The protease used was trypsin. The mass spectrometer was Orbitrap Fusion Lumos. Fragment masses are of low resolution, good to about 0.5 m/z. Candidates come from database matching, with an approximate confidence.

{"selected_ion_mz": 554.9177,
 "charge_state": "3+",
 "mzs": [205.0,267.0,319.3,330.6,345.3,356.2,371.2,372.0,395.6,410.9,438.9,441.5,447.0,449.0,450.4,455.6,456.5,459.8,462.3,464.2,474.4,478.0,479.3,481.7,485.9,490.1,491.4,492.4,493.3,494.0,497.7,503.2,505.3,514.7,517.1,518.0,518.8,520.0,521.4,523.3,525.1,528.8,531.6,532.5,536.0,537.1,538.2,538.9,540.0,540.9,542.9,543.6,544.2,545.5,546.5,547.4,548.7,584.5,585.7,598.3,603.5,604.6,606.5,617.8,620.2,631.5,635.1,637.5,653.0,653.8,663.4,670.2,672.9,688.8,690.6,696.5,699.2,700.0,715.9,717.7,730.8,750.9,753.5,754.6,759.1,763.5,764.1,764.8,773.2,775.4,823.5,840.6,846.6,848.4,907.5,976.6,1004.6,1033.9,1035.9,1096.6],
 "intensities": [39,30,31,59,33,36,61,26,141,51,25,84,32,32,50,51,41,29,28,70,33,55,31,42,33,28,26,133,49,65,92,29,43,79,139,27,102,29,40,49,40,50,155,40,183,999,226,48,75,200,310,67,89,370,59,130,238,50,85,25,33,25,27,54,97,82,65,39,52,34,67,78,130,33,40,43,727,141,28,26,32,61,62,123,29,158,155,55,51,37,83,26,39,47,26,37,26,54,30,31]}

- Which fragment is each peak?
  537.1  y4
517.1  y9 2+
585.7  y10 2+ +H
699.2  y13 2+ +GAV
763.5  y14 2+ +E
267.0  b2 +HE
631.5  b6
754.6  y14-H2O 2+
538.2  y4 13C

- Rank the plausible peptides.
  HEGAVHGGEHDFQSR
Match confidence: near certain